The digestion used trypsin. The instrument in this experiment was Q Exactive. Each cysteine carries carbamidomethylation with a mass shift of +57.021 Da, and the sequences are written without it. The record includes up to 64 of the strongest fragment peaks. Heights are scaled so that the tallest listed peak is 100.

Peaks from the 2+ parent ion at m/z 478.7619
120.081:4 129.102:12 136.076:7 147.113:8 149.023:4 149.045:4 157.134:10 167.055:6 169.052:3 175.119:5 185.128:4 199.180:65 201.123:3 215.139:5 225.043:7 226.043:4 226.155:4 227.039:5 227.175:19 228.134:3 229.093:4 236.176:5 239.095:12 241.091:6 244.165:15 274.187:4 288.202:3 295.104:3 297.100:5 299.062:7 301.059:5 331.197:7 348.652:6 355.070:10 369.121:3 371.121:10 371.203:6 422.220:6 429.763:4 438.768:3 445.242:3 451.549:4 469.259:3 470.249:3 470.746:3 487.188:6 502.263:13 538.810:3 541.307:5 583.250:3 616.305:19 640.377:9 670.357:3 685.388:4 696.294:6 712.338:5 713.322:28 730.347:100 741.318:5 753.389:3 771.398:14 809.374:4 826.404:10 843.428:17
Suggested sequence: LLNNGNSPK (confident)
Modifications: none
Chemical formula: C40H69N13O14
Calculated mass: 955.5087 Da
Intensity explained: 59%
Bonds covered: 8 of 8
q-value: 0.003
Cleavage: one end was not made by the enzyme
Peak labels:
120.081 4 n/a
129.102 12 y1-H2O+
136.076 7 n/a
147.113 8 y1+
149.023 4 n/a
149.045 4 n/a
157.134 10 n/a
167.055 6 n/a
169.052 3 n/a
175.119 5 n/a
185.128 4 n/a
199.180 65 a2+
201.123 3 n/a
215.139 5 n/a
225.043 7 n/a
226.043 4 n/a
226.155 4 y2-H2O+
227.039 5 n/a
227.175 19 b2+
228.134 3 internal-LN
229.093 4 internal-NN
236.176 5 n/a
239.095 12 n/a
241.091 6 n/a
244.165 15 y2+
274.187 4 n/a
288.202 3 n/a
295.104 3 n/a
297.100 5 n/a
299.062 7 n/a
301.059 5 n/a
331.197 7 y3+
348.652 6 n/a
355.070 10 n/a
369.121 3 n/a
371.121 10 n/a
371.203 6 n/a
422.220 6 y8++
429.763 4 n/a
438.768 3 n/a
445.242 3 y4+
451.549 4 n/a
469.259 3 n/a
470.249 3 precursor-NH3++
470.746 3 precursor-NH3++ isotope
487.188 6 n/a
502.263 13 y5+
538.810 3 n/a
541.307 5 n/a
583.250 3 n/a
616.305 19 y6+
640.377 9 n/a
670.357 3 n/a
685.388 4 n/a
696.294 6 n/a
712.338 5 y7-H2O+
713.322 28 y7-NH3+
730.347 100 y7+
741.318 5 n/a
753.389 3 n/a
771.398 14 n/a
809.374 4 n/a
826.404 10 y8-NH3+
843.428 17 y8+